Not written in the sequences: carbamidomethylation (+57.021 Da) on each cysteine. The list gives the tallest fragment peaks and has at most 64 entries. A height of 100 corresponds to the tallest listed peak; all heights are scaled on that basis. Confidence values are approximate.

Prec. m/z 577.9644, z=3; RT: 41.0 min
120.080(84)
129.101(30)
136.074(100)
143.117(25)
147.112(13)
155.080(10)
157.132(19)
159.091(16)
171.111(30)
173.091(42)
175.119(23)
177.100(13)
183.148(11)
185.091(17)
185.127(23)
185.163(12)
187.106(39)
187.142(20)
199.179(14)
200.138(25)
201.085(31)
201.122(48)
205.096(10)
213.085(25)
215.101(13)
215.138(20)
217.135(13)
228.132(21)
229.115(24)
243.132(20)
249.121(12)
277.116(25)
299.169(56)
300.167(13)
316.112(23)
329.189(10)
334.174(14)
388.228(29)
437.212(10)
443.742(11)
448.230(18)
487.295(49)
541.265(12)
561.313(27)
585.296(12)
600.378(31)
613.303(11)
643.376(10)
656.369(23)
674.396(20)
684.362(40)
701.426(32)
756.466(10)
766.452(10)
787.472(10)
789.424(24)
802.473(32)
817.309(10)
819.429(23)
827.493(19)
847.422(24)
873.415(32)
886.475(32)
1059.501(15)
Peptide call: AEDVDSEALTTLVVNR
Estimated probability: 99%
Chemical formula: C72H122N20O29
Calculated monoisotopic mass: 1730.8687 Da
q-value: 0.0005
Observed mass: 1730.871 Da
Cleavage: one end was not made by the enzyme
Residues the ladder does not order: A1-E2, V4-A8, V14-N15
Annotation: y4 487.295; a2 173.091; y6 701.426; y7 802.473; b2 201.085; y5 600.378; y3 388.228; b3 316.112; y1 175.119; b8 817.309

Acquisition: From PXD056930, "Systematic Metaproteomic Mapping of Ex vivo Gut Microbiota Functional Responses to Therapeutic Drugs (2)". Sample details: organism: human gut metagenome; material: feces (ex vivo cultured gut microbiota). Digestion protease: trypsin. Instrument = Orbitrap Exploris 480; fragmentation = HCD.